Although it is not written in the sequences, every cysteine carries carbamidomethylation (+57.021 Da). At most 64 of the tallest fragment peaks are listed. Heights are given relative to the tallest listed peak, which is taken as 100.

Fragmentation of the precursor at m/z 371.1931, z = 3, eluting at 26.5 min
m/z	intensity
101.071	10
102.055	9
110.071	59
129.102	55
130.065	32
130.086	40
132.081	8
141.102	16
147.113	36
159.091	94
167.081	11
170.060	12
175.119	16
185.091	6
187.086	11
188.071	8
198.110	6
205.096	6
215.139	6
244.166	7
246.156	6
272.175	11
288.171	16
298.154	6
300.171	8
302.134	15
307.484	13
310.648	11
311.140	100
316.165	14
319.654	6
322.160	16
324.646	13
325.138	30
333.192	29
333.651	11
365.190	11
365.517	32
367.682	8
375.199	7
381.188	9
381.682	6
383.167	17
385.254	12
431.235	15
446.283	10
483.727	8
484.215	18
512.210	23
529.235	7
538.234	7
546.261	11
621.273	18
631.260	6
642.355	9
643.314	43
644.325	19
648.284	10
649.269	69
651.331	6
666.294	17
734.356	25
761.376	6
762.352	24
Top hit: QDREHLWK
Confidence: confident
Modifications: none; Chemical formula: C49H74N16O14; Bond coverage: 4 of 7; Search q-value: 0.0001; Species: Homo sapiens; Neutral mass: 1110.557 Da
Explained peaks:
101.071	10	a1
102.055	9	immonium E
110.071	59	immonium H
129.102	55	y1-H2O
130.065	32	none
130.086	40	y1-NH3
132.081	8	none
141.102	16	none
147.113	36	y1
159.091	94	immonium W
167.081	11	none
170.060	12	none
175.119	16	none
185.091	6	none
187.086	11	none
188.071	8	none
198.110	6	none
205.096	6	none
215.139	6	none
244.166	7	none
246.156	6	none
272.175	11	internal-LW-CO
288.171	16	none
298.154	6	none
300.171	8	internal-LW
302.134	15	none
307.484	13	none
310.648	11	none
311.140	100	none
316.165	14	y2-NH3
319.654	6	none
322.160	16	none
324.646	13	b5-H2O^2
325.138	30	b5-NH3^2
333.192	29	y2
333.651	11	b5^2
365.190	11	prec-H2O^3
365.517	32	prec-NH3^3
367.682	8	none
375.199	7	none
381.188	9	b6-H2O^2
381.682	6	b6-NH3^2
383.167	17	b3-NH3
385.254	12	none
431.235	15	none
446.283	10	none
483.727	8	none
484.215	18	none
512.210	23	b4-NH3
529.235	7	b4
538.234	7	internal-DREH
546.261	11	none
621.273	18	none
631.260	6	none
642.355	9	none
643.314	43	none
644.325	19	none
648.284	10	b5-H2O
649.269	69	b5-NH3
651.331	6	none
666.294	17	b5
734.356	25	none
761.376	6	none
762.352	24	b6-NH3

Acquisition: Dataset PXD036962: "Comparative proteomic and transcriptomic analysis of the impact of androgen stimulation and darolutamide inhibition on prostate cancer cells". Sample from Homo sapiens. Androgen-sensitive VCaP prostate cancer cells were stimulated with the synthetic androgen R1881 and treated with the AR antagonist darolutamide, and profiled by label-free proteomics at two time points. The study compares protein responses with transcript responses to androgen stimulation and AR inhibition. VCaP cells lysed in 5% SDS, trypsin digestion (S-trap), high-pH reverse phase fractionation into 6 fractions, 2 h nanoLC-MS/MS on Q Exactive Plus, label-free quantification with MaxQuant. Experimental condition: strain: VCaP; material: prostate cancer cell line. The proteins underwent trypsin digestion. Acquisition details: instrument Q Exactive Plus, fragmentation HCD.